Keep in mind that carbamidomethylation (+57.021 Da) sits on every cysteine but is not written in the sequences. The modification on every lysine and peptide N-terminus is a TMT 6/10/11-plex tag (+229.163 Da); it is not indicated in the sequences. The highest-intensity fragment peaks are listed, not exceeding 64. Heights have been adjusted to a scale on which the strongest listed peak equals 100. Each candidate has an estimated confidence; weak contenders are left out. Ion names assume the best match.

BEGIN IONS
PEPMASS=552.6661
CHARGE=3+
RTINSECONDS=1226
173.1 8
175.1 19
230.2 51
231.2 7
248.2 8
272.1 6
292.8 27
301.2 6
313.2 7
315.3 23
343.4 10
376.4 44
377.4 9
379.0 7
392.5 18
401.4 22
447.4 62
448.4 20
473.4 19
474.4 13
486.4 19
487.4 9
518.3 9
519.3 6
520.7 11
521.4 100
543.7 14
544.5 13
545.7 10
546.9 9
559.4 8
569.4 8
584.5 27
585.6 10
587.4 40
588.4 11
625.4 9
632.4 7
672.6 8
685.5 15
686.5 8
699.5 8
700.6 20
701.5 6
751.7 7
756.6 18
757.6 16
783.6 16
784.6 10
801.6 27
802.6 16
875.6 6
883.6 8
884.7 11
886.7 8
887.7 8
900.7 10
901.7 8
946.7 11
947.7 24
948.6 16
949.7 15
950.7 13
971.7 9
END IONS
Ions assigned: y1+ (376.4) | y2+ (447.4) | y3+ (584.5) | y3++ (292.8) | y4+ (685.5) | y4++ (343.4) | y5+ (756.6) | y5++ (379.0) | b1+ (301.2) | b3+ (486.4) | b4+ (587.4) | b5+ (700.6) | b6+ (801.6) | b6++ (401.4) | b7+ (900.7) | b8+ (971.7) | b4-H2O+ (569.4) | b6-H2O+ (783.6) | b6-H2O++ (392.5) | a4+ (559.4) | y1+ isotope (377.4) | y2+ isotope (448.4) | y3+ isotope (585.6) | b4+ isotope (588.4) | y4+ isotope (686.5) | b5+ isotope (701.5) | b6-H2O+ isotope (784.6) | b6+ isotope (802.6)
Top candidate: AGQTITVATHAK (99%)
Modifications: only the fixed ones
Calculated mass: 1654.9772 Da
Error: -0.4 ppm
Share of listed intensity explained: 49%
Backbone bonds with an ion: 10 of 11
Protein match: Nuclear factor related to kappa-B-binding protein (NFRKB, Q6P4R8)
Position in protein: 1101-1112
Order not fixed by the main ion series: G2-Q3

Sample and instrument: The origin of the sample is Homo sapiens. The peptides result from digestion with trypsin. Acquired on Orbitrap Fusion with HCD. Low-resolution MS/MS; allow 0.5 m/z on fragment masses.